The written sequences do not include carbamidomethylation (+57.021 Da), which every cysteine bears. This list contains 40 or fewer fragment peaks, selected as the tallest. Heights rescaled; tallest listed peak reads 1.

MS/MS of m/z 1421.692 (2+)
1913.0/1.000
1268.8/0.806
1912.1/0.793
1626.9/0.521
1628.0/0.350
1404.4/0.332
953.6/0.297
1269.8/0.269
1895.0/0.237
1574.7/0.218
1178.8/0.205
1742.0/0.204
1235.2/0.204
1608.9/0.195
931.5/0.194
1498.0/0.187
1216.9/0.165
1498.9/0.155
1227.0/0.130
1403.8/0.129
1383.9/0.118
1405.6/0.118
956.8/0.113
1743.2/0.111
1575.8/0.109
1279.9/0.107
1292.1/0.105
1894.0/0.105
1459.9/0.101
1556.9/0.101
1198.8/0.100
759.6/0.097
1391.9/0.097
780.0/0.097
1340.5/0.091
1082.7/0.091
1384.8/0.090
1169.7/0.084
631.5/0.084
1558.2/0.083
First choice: YPIISIEDGLDENDWEGHKLLTER
Match confidence: 99%
Modifications: none
Matched intensity: 86%
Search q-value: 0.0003
Protein match: Enolase (eno, P37869)
Protein's organism: Bacillus subtilis
Observed mass: 2841.369 Da
Ions assigned: 1913.0 -> y16+ M+1; 1268.8 -> y10+; 1912.1 -> y16+; 1626.9 -> y13+; 1628.0 -> y13+ M+1; 953.6 -> y8+; 1269.8 -> y10+ M+1; 1895.0 -> y16-NH3+; 1574.7 -> b14+; 1178.8 -> y20++; 1742.0 -> y14+; 1235.2 -> y21++; 1608.9 -> y13-H2O+; 931.5 -> b8+; 1498.0 -> y12+; 1216.9 -> b11+; 1498.9 -> y12+ M+1; 1383.9 -> y11+; 956.8 -> y16++; 1575.8 -> b14+ M+1; 1292.1 -> y22++; 1894.0 -> y16-H2O+; 1459.9 -> b13+; 1556.9 -> b14-H2O+; 1198.8 -> b11-H2O+; 759.6 -> y6+; 1340.5 -> y23++; 1082.7 -> y9+; 1384.8 -> y11+ M+1; 1169.7 -> y20-H2O++; 631.5 -> y5+

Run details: Derived from Bacillus subtilis subsp. subtilis str. 168. Conditions of this sample: strain: 168 trp+; material: cells (intracellular proteins); extract: Arg-C digest; method: LTQ Orbitrap Elite, CID. Fragmentation | CID. Fragment m/z values are accurate only to about 0.5.